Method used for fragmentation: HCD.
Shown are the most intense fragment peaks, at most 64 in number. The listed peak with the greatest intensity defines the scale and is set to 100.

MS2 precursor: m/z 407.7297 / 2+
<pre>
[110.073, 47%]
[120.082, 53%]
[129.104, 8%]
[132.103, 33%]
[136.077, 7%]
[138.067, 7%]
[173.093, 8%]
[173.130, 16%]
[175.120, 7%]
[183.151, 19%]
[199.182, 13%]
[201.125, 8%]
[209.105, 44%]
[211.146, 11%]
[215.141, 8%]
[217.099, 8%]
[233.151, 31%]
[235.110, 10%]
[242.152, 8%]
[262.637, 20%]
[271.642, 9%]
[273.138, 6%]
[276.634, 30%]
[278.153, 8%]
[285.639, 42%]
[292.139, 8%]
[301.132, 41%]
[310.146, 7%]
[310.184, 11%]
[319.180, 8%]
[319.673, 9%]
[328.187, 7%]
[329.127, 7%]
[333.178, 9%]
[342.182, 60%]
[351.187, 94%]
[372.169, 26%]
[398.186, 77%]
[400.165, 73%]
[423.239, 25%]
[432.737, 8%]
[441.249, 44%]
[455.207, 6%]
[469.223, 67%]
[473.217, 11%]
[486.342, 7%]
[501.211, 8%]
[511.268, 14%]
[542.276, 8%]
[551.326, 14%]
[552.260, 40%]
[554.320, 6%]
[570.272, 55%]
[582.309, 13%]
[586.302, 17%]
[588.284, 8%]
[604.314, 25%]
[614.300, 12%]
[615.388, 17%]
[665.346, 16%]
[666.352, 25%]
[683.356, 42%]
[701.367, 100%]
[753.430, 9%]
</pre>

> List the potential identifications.
LPYHATL - 0.99

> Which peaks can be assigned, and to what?
mz,ion
132.103,y1 +L
233.151,y2 +T
441.249,y4 +HA
604.314,y5 +Y
701.367,y6 +P
351.187,y6++
211.146,b2 +LP
511.268,b4 +YH
582.309,b5 +A
683.356,b6 +T
342.182,b6++
215.141,y2-H2O
423.239,y4-H2O
586.302,y5-H2O
665.346,b6-H2O
333.178,b6-H2O++
183.151,a2
173.093,internal AT
209.105,internal HA
273.138,internal YH-CO
301.132,internal YH
372.169,internal YHA
398.186,internal PYH
469.223,internal PYHA
473.217,internal YHAT
570.272,internal PYHAT
110.073,immonium H
136.077,immonium Y

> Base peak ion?
The peak at m/z 701.367 belongs to y6, i.e. the last 6 residues (PYHATL), charge 1+.

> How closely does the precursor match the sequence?
Against the calculated m/z of 407.7265, the error is +7.8 ppm.